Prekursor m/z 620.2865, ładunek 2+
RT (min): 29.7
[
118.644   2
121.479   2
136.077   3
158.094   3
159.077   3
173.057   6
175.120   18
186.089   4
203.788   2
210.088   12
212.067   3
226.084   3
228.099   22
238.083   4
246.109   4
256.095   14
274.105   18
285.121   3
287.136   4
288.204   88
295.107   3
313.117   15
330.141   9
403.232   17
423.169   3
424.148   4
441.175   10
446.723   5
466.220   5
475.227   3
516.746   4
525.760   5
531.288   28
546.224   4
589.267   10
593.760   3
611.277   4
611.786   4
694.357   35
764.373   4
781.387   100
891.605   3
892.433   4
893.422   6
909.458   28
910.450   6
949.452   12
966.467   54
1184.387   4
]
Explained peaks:
y6	781.387
y2	288.204
y8	966.467
y5	694.357
y7	909.458
y4	531.288
b3	274.105
y1	175.120
y3	403.232
b4-H2O	313.117
b3-H2O	256.095
y8-NH3	949.452
b5-H2O	441.175
b2	173.057
a3	246.109
internal-GQ	186.089
parent-H2O^2+	611.277
y7-NH3	892.433
y6-NH3	764.373
internal-TGQ	287.136
b6	546.224
y8-NH3^2+	475.227
internal-GT	159.077
immonium Y	136.077
y1-NH3	158.094
Top hit: DGTGQSYQDLR
Probability: 0.99
PTMs: none
Chemical formula: C50H78N16O21
Protein: LIM/homeobox protein Lhx4 (LHX4, Q969G2)
Residues: 293-303
Species: Homo sapiens
Residues the ladder does not order: D1-G2

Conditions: Biological source: Homo sapiens. Fragmentation: HCD.